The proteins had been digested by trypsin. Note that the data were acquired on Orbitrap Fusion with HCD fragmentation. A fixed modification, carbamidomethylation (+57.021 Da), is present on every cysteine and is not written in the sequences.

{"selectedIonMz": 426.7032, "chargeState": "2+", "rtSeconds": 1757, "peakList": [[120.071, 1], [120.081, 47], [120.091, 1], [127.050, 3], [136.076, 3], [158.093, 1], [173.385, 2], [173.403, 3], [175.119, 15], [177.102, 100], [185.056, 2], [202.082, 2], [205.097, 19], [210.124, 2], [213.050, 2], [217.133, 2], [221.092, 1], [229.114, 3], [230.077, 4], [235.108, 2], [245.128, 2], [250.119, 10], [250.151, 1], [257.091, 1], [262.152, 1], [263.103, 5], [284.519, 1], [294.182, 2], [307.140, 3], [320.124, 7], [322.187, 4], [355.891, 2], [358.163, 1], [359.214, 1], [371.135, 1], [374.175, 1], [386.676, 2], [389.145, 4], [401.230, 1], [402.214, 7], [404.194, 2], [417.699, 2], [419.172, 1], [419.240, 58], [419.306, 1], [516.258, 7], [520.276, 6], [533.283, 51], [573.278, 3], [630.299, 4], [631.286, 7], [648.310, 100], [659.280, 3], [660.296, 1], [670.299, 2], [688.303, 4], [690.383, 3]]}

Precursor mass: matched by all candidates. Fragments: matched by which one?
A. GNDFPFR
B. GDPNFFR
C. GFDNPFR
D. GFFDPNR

The peptide is GFDNPFR (C). Matched b and y ions by option: 3 for A, 2 for B, 7 for C and 3 for D.

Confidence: confident
Labelled peaks: [(120.081, "immonium F"), (158.093, "y1-17"), (175.119, "y1"), (177.102, "a2"), (202.082, "DN-28 internal"), (205.097, "b2"), (217.133, "PF-28 internal"), (230.077, "DN internal"), (235.108, "FD-28 internal"), (245.128, "PF internal"), (263.103, "FD internal"), (320.124, "b3"), (322.187, "y2"), (401.230, "y3-18"), (402.214, "y3-17"), (417.699, "precursor-18^2+"), (419.240, "y3"), (516.258, "y4-17"), (533.283, "y4"), (630.299, "y5-18"), (631.286, "y5-17"), (648.310, "y5")]